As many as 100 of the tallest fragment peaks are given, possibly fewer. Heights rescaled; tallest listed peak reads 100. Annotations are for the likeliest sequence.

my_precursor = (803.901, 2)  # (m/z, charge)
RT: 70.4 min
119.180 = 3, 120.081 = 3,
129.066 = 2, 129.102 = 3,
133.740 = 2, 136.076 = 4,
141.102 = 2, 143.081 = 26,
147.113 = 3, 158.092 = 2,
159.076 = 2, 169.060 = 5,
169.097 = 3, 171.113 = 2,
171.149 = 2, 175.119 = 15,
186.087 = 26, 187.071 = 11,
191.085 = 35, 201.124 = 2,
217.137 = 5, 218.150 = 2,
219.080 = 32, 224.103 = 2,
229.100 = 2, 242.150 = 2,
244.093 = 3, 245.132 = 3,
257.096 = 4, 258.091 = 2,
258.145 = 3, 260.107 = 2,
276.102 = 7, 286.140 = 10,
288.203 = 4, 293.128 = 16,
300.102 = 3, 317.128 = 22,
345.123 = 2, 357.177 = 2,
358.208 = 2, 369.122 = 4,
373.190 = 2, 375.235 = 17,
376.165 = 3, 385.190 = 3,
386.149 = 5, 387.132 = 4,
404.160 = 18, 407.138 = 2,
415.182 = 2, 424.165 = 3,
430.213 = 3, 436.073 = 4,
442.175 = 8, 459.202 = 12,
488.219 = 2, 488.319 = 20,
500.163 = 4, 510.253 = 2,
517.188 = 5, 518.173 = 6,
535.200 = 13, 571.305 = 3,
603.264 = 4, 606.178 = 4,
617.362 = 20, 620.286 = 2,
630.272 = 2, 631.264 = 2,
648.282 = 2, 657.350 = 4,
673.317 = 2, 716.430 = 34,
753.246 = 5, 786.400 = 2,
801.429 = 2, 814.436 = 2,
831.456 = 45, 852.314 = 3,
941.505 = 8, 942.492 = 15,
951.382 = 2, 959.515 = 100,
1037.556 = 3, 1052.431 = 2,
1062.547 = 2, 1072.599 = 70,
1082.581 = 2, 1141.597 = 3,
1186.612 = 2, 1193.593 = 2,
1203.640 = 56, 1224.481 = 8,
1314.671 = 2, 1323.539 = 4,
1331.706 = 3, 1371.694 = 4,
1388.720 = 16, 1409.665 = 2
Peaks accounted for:
175.119  y1
288.203  y2
375.235  y3
488.319  y4
617.362  y5
716.430  y6
831.456  y7
959.515  y8
1072.599  y9
1203.640  y10
1331.706  y11
1388.720  y12
219.080  b2
276.102  b3
404.160  b4
535.200  b5
648.282  b6
158.092  y1-17
358.208  y3-17
814.436  y7-17
941.505  y8-18
942.492  y8-17
1186.612  y10-17
1314.671  y11-17
657.350  y11-18(2+)
1371.694  y12-17
258.091  b3-18
386.149  b4-18
387.132  b4-17
517.188  b5-18
518.173  b5-17
630.272  b6-18
631.264  b6-17
191.085  a2
376.165  a4
620.286  a6
186.087  int(GQ)
201.124  int(LS)
217.137  int(MI-28)
242.150  int(IQ)
244.093  int(QD)
245.132  int(MI)
260.107  int(QM)
317.128  int(MGQ)
357.177  int(IQD)
373.190  int(QMI)
430.213  int(GQMI)
488.219  int(MIQD)
Candidate sequences: {"SMGQMIQDVELSIR": "99%"}
PTMs: none | Formula: C66H115N19O23S2 | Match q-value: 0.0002 | Organism: Dehalobacter restrictus | Measured neutral mass: 1605.787 Da | Peptide ends: one end was not made by the enzyme | Order taken from the database: S1-M2

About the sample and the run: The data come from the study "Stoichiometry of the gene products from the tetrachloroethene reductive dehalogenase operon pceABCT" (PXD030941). Taxonomy: Dehalobacter restrictus. The peptides come from proteins digested with trypsin. Mass spectrometer: Orbitrap Exploris 480. Fragmentation method: HCD.